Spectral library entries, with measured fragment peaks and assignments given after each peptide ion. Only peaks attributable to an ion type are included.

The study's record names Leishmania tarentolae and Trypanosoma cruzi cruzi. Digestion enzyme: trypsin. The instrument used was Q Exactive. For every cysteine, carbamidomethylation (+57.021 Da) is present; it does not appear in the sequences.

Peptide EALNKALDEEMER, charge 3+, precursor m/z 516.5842
173.092 57 = a2
175.118 63 = y1
183.075 24 = b2-H2O
201.086 33 = b2
217.081 26 = internal DE-CO
228.134 29 = internal LN
243.145 39 = internal NK
245.076 29 = internal DE
296.159 18 = b3-H2O
304.159 40 = y2
435.203 79 = y3
564.243 90 = y4
609.334 91 = b6-H2O
675.275 34 = y5-H2O
693.286 64 = y5
808.316 100 = y6
921.400 68 = y7
992.437 78 = y8
Assignment confidence: secure

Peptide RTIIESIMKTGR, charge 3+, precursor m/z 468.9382
102.055 17 = imm(E)
104.053 24 = imm(M)
175.118 19 = y1
232.140 14 = y2
260.143 13 = internal MK
333.187 54 = y3
341.696 12 = b6-H2O^2
371.239 34 = b3
461.282 90 = y4
484.323 37 = b4
592.322 100 = y5
613.368 54 = b5
672.403 12 = a6
682.383 41 = b6-H2O
700.399 85 = b6
705.404 16 = y6
785.485 26 = a7
792.430 28 = y7
813.479 42 = b7
921.472 13 = y8
Assignment confidence: secure